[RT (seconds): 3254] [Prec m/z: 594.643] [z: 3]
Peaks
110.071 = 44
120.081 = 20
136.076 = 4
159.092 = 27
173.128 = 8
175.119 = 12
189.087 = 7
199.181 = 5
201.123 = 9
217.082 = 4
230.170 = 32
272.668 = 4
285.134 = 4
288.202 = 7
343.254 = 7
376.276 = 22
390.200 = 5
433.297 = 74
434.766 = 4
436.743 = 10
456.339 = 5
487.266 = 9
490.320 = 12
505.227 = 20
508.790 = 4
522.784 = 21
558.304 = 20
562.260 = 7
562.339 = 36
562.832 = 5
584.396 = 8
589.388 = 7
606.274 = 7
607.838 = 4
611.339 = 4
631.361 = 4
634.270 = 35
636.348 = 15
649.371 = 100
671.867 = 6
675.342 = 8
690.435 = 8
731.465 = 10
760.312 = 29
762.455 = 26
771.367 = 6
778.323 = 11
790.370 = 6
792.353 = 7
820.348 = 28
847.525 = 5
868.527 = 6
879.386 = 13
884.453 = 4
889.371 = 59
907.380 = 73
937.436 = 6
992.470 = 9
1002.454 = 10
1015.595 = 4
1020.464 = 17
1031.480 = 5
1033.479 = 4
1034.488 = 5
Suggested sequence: (+229.16)-C(+57.02)DEWSIISEGK(+229.16) (99%)
Mods: a TMT 6/10/11-plex tag on the N-terminus, carbamidomethylation on C1 and a TMT 6/10/11-plex tag on K11; Formula: C72[13C]8H126N16[15N]2O25S; Monoisotopic mass: 1780.9071 Da; Intensity explained: 64%; Backbone bonds with an ion: 10 of 10; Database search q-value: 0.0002; Measured neutral mass: 1780.907 Da
What each peak is:
  649.371 y4
  433.297 y2
  907.380 b5
  889.371 b5-H2O
  562.339 y3
  634.270 b3
  230.170 cleaved tag
  820.348 b4
  159.092 Imm-W
  762.455 y5
  376.276 y1
  505.227 b2
  1020.464 b6
  879.386 a5
  1002.454 b6-H2O
  201.123 SI internal
  992.470 a6
  173.128 SI-CO internal
  189.087 SE-CO internal
  606.274 a3
  792.353 a4
  390.200 b1
  272.668 y3-H2O++
  217.082 SE internal
  631.361 y4-H2O
Probably co-isolated: (+229.16)-RGTGGVDTAAVGAVFDISNADR [z=4] - y1 175.119, y5 562.260, y6 675.342, y7 790.370, y8 937.436

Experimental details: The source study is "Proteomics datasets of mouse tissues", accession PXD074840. The sample under study is from Mus musculus. Experimental condition: strain: C57BL/6N; sex: male and female mixed in TMT set. The sample was digested using trypsin. Measured on Orbitrap Exploris 240 (HCD).